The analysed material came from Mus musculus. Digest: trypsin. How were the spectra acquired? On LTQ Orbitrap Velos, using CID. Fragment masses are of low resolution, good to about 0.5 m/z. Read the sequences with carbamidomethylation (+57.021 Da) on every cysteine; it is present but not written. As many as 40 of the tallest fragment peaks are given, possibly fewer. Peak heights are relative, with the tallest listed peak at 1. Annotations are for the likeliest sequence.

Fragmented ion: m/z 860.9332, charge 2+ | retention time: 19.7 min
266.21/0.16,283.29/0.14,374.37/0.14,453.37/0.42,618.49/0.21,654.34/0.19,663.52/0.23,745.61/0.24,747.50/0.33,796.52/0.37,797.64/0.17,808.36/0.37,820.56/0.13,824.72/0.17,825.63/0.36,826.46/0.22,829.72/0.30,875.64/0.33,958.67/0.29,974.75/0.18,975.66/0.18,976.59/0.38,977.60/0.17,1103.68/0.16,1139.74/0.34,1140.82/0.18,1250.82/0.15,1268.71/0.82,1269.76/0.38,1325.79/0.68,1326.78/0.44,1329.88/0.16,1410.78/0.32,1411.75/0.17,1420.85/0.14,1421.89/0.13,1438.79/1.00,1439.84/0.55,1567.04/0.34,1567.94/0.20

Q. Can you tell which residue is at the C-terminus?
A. Lysine, i.e. K.

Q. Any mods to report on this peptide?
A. Yes. Reportable: a heavy SILAC label on R1 and a heavy SILAC label on K15.

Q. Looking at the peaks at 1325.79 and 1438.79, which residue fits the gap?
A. The gap is 113.00, which matches leucine or isoleucine (L/I), residue mass 113.08.

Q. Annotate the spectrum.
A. 283.29 = y2 | 374.37 = b3-18 | 453.37 = y4 | 618.49 = b5 | 663.52 = b12(2+) | 745.61 = y6 | 747.50 = b6 | 875.64 = b8 | 958.67 = b9-18 | 974.75 = y9 | 976.59 = b9 | 977.60 = b9 13C | 1103.68 = y10 | 1139.74 = b10 | 1140.82 = b10 13C | 1250.82 = b11-18 | 1268.71 = b11 | 1269.76 = b11 13C | 1325.79 = b12 | 1326.78 = b12 13C | 1329.88 = y12 | 1420.85 = b13-18 | 1421.89 = b13-18 13C | 1438.79 = b13 | 1439.84 = b13 13C | 1567.04 = b14 | 1567.94 = b14 13C

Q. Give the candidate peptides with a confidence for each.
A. R[Label:13C(6)15N(4)]PQPEEGATYEGIQK[Label:13C(6)15N(2)]
Est. probability: 0.99
Close rivals: none

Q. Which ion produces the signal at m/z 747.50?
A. At m/z 747.50 the ion is b6, which denotes the first 6 residues (RPQPEE), charge 1+.

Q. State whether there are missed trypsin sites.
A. Missed sites: 0.

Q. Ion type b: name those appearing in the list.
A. b5, b6, b8, b9, b10, b11, b12, b13 and b14.

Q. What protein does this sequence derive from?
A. Cytosolic 10-formyltetrahydrofolate dehydrogenase (Aldh1l1, Q8R0Y6), residues 191 to 205.